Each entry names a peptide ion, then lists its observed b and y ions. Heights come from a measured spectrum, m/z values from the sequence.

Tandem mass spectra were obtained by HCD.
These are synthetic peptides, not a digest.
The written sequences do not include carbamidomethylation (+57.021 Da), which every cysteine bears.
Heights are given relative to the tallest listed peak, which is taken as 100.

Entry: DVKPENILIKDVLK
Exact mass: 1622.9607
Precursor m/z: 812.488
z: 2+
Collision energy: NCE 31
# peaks
147.11:12% "y1"
215.10:7% "b2"
260.20:13% "y2"
343.20:7% "b3"
359.27:10% "y3"
440.25:2% "b4"
474.29:10% "y4"
569.29:1% "b5"
575.85:2% "b10^2"
602.39:16% "y5"
633.36:9% "b11^2"
641.39:37% "y11^2"
682.89:5% "b12^2"
705.44:44% "y12^2"
715.47:9% "y6"
739.43:2% "b13^2"
754.97:16% "y13^2"
796.42:4% "b7"
828.56:12% "y7"
909.50:4% "b8"
941.64:5% "y8"
1022.59:18% "b9"
1055.68:7% "y9"
1150.68:4% "b10"
1184.72:5% "y10"
1265.71:5% "b11"
1281.78:100% "y11"
1364.78:4% "b12"
1409.87:1% "y12"
1477.86:1% "b13"

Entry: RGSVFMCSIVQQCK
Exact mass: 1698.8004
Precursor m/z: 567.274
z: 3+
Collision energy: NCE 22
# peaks
147.11:11% "y1"
274.15:2% "b5^2"
282.13:4% "y4^2"
307.14:10% "y2"
331.67:15% "y5^2"
339.67:18% "b6^2"
388.21:6% "y6^2"
400.23:8% "b4"
419.69:9% "b7^2"
431.73:5% "y7^2"
435.20:14% "y3"
463.20:10% "b8^2"
511.74:20% "y8^2"
519.75:10% "b9^2"
547.30:50% "b5"
563.26:45% "y4"
569.28:14% "b10^2"
577.26:4% "y9^2"
662.33:100% "y5"
678.34:39% "b6"
697.34:4% "b12^2"
775.41:21% "y6"
777.35:4% "b13^2"
838.37:13% "b7"
862.45:34% "y7"
925.40:31% "b8"
1022.48:11% "y8"
1038.49:20% "b9"
1137.55:5% "b10"
1153.52:2% "y9"

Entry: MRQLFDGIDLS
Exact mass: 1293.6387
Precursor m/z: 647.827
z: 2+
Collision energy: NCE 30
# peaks
106.05:7% "y1"
219.13:38% "y2"
288.15:5% "b2"
334.16:3% "y3"
396.20:2% "b6^2"
416.21:4% "b3"
424.71:7% "b7^2"
481.25:5% "b8^2"
529.29:17% "b4"
538.76:15% "b9^2"
676.36:24% "b5"
791.39:28% "b6"
848.41:36% "b7"
961.49:24% "b8"
1076.52:100% "b9"
1189.60:2% "b10"

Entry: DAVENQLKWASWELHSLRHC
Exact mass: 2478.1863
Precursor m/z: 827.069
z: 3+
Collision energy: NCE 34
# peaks
179.05:64% "y1"
187.07:100% "b2"
286.14:67% "b3"
316.11:33% "y2"
405.20:56% "y6^2"
415.18:21% "b4"
461.74:32% "y7^2"
472.21:21% "y3"
526.26:9% "y8^2"
529.23:10% "b5"
542.77:2% "b9^2"
578.29:3% "b10^2"
585.29:28% "y4"
619.30:11% "y9^2"
621.81:3% "b11^2"
657.28:17% "b6"
662.81:22% "y10^2"
672.32:96% "y5"
698.33:21% "y11^2"
770.37:15% "b7"
791.37:45% "y12^2"
809.38:82% "y6"
855.42:33% "y13^2"
898.46:4% "b8"
904.44:4% "b15^2"
911.96:19% "y14^2"
922.47:31% "y7"
947.96:3% "b16^2"
975.99:6% "y15^2"
1033.01:17% "y16^2"
1051.51:17% "y8"
1082.55:5% "b18^2"
1084.54:5% "b9"
1097.53:19% "y17^2"
1147.07:4% "y18^2"
1155.58:4% "b10"
1237.59:7% "y9"
1242.61:5% "b11"
1324.62:9% "y10"
1395.66:5% "y11"